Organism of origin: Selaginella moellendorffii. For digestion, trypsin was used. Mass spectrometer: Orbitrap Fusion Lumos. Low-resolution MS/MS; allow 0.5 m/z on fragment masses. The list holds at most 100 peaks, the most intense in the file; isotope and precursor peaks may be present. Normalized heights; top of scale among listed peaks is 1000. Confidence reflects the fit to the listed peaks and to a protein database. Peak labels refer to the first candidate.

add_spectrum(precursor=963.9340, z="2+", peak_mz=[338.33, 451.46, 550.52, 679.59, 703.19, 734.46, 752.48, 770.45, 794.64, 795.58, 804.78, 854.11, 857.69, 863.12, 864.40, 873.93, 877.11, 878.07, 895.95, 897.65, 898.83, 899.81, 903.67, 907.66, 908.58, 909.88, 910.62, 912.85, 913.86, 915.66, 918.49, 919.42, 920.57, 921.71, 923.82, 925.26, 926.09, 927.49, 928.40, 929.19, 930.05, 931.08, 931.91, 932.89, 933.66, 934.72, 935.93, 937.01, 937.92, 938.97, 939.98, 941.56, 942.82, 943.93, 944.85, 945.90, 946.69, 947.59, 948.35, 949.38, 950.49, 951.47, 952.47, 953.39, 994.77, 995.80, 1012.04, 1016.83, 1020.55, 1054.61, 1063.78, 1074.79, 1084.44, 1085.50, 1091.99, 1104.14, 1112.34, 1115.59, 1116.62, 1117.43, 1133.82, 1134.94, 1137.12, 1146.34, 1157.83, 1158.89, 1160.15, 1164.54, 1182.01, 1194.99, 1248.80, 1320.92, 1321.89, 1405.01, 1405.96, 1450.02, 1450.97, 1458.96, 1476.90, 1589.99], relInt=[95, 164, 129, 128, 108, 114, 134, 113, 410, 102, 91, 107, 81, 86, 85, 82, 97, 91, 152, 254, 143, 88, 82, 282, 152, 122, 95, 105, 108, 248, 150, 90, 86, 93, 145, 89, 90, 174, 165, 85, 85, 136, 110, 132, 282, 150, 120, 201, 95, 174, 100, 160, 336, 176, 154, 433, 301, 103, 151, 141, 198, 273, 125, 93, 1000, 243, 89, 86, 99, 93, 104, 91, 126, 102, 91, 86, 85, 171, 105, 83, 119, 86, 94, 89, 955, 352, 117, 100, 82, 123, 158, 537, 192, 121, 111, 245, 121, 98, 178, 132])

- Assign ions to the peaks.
  994.77 y8
1157.83 y9
1320.92 y10
794.64 y6
1158.89 y9 isotope
907.66 y7
933.66 b8
915.66 b8-H2O
1450.02 y11
995.80 y8 isotope
1321.89 y10 isotope
1476.90 b13
451.46 y3
1248.80 b11
908.58 y7 isotope
934.72 b8 isotope
752.48 b7-H2O
1589.99 b14
550.52 y4
679.59 y5
1450.97 y11 isotope
770.45 b7
795.58 y6 isotope
1020.55 b9
877.11 y14 2+
338.33 y2

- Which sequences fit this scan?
  #1 SSSSEEYYSLDEVIYR (99%)

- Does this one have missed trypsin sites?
  None present.

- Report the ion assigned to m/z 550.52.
  The peak at m/z 550.52 is the ion y4, which here means the last 4 residues (VIYR), charge 1+.